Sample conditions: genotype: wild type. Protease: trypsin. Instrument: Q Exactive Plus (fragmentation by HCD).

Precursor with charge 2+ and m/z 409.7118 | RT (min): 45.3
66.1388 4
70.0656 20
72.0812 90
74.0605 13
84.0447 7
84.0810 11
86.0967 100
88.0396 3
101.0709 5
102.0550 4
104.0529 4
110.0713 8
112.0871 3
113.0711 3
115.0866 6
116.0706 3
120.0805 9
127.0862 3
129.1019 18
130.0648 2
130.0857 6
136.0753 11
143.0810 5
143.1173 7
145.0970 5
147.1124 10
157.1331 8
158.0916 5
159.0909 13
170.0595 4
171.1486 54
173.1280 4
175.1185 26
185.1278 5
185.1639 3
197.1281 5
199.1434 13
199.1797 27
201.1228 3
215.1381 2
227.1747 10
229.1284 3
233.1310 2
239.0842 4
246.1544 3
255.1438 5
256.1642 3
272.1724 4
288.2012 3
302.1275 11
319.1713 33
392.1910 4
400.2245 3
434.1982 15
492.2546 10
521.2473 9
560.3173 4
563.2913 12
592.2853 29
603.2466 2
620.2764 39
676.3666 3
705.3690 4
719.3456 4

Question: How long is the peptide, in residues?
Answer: Residue count: 7.

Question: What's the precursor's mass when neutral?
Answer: From (m/z − 1.00728) × 2 we get 817.409 Da.

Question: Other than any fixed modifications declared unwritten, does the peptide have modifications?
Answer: Yes, the peptide is modified: deamidation on N4.

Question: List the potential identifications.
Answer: VVWN(+0.98)GSR, probability 99%

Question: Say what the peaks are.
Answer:
y(1)	175.12
y(3)	319.17
y(4)	434.20
y(5)	620.28
y(6)	719.35
b(2)	199.14
y(1)-NH3	158.09
y(5)-NH3	603.25
y(5)-NH3^2	302.13
a(2)	171.15
immonium V	72.08
immonium R-NH3	112.09
immonium W	159.09

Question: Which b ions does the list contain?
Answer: b2.

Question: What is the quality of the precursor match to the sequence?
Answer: A theoretical m/z of 409.7114 puts the error at +1.0 ppm.

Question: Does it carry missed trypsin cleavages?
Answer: No.

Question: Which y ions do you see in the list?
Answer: y1, y3, y4, y5 and y6.